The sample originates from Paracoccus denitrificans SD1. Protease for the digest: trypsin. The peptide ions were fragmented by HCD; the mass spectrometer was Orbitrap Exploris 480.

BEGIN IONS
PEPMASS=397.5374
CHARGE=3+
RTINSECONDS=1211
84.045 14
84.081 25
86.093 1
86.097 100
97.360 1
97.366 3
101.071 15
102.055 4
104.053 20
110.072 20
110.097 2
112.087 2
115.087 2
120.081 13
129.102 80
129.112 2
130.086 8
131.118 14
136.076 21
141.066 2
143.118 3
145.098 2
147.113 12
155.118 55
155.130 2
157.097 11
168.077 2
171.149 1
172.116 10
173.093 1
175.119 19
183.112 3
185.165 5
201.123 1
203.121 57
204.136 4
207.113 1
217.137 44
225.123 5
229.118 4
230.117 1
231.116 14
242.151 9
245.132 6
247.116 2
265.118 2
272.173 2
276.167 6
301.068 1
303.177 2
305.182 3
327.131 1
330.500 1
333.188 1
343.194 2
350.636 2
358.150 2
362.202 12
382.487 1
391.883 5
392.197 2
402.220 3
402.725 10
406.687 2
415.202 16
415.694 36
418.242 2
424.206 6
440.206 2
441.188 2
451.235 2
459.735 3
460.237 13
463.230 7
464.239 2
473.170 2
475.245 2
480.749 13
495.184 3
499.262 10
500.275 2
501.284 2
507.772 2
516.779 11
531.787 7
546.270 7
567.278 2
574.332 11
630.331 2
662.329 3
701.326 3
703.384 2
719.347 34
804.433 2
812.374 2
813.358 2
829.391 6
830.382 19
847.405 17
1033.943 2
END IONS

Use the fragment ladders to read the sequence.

Converting the precursor at m/z 397.5374 (3+) to neutral mass gives 1189.590 Da.

y series (read from the C-terminus; start 19.018, water plus a proton):
y1 147.113: +128.095 = K
y2 204.136: +57.023 = G
y3 305.182: +101.046 = T
y4 362.202: +57.020 = G
y5 499.262: +137.060 = H
y6 662.329: +163.067 = Y
y7 719.347: +57.018 = G
y8 847.405: +128.058 = Q
The whole peptide (MH+) lies 343.19 above the last y ion, matching a gap, not read here

Combined: <343.19>QGYHGTGK. These steps give only the mass of each gap.

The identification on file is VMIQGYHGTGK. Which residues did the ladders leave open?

343.19 Da is VMI, whose residues add up to 343.193.
Calculated mass 1189.591 Da; observed 1189.590 Da.

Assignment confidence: very high, 99%
Peak labels:
* 84.045 = Q-NH3 immonium
* 84.081 = K-NH3 immonium
* 86.097 = L/I immonium
* 101.071 = Q immonium
* 104.053 = M immonium
* 110.072 = H immonium
* 129.102 = y1-H2O
* 130.086 = y1-NH3
* 136.076 = Y immonium
* 147.113 = y1
* 173.093 = y4-NH3++
* 203.121 = a2
* 204.136 = y2
* 217.137 = internal-MI-CO
* 231.116 = b2
* 242.151 = internal-IQ
* 245.132 = internal-MI
* 305.182 = y3
* 358.150 = internal-GYH
* 362.202 = y4
* 406.687 = b7-NH3++
* 415.202 = b7++
* 415.694 = y8-NH3++
* 424.206 = y8++
* 480.749 = y9++
* 499.262 = y5
* 546.270 = y10++
* 662.329 = y6
* 719.347 = y7
* 812.374 = b7-NH3
* 830.382 = y8-NH3
* 847.405 = y8